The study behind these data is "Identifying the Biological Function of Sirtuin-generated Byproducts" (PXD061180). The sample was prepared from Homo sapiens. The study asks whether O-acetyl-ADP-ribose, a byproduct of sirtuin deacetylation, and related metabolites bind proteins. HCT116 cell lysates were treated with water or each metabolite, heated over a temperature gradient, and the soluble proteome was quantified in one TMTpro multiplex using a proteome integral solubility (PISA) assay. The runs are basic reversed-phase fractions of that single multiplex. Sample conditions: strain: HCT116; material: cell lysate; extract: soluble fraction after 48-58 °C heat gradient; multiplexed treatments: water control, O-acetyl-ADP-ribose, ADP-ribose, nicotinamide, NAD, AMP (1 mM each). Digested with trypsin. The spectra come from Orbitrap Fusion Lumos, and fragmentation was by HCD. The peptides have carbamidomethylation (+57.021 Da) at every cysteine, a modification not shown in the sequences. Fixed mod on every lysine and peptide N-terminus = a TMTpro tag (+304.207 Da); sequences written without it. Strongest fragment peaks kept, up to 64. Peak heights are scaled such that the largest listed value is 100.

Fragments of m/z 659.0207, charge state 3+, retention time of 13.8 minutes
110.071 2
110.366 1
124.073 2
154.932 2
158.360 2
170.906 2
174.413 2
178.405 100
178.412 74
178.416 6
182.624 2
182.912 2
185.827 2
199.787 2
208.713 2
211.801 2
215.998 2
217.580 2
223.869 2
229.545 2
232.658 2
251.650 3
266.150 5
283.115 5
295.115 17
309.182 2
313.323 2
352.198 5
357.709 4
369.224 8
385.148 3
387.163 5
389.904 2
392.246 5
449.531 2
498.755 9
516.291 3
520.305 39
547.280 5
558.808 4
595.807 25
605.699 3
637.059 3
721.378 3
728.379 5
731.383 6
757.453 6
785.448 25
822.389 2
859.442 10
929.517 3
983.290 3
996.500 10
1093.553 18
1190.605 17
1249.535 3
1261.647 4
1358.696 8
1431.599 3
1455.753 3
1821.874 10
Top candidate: SQPPAPPHQNTFPPR
Conf.: confident
Other possibilities: none
Calculated monoisotopic mass: 1974.0396 Da
Precursor error: +0.3 ppm
Matched intensity: 42%
Bond coverage: 10 of 14
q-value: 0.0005
Cleavage: one end was not made by the enzyme
Fragment matches: 110.071: immonium H, 266.150: internal-PPA, 352.198: y3-NH3, 369.224: y3, 392.246: b1, 498.755: y8++, 516.291: y4, 520.305: b2, 547.280: y9++, 558.808: b8++, 595.807: y10++, 721.378: b11-H2O++, 728.379: y13++, 731.383: y6, 757.453: a5, 785.448: b5, 859.442: y7, 996.500: y8, 1093.553: y9, 1190.605: y10, 1261.647: y11, 1455.753: y13